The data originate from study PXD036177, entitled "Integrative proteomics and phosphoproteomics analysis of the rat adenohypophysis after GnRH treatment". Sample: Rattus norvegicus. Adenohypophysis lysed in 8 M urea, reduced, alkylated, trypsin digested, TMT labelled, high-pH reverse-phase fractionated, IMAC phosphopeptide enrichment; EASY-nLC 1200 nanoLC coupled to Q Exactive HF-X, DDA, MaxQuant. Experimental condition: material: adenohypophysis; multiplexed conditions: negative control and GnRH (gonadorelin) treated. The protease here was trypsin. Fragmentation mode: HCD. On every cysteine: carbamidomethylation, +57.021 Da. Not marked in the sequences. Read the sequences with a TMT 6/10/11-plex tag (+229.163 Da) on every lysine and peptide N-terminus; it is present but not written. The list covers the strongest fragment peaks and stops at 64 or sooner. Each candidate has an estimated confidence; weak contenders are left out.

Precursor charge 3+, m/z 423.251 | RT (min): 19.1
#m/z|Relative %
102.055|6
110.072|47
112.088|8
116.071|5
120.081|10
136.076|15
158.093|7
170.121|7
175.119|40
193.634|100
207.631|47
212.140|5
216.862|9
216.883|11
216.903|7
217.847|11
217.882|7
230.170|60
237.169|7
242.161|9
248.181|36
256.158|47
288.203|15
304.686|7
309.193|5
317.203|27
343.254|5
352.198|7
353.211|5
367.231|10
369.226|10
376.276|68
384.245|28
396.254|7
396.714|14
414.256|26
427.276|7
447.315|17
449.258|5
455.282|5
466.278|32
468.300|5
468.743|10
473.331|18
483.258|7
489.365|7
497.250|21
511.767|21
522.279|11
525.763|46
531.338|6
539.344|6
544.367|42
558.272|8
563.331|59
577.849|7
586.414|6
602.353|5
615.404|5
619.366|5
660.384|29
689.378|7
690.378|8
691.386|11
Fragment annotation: y1 = 175.119, y3 = 369.226, y4 = 466.278, y5 = 563.331, y6 = 660.384, b1 = 317.203, b2 = 414.256, y1-NH3 = 158.093, y3-NH3 = 352.198, Imm-R-NH3 = 112.088, whole tag = 230.170
Interpretation: SPPPPPPPPR (confidence 99%)
PTMs: only the fixed ones | Cleavages seen: 7 of 9 | Measured neutral mass: 1266.731 Da | Stretches of unproven order: none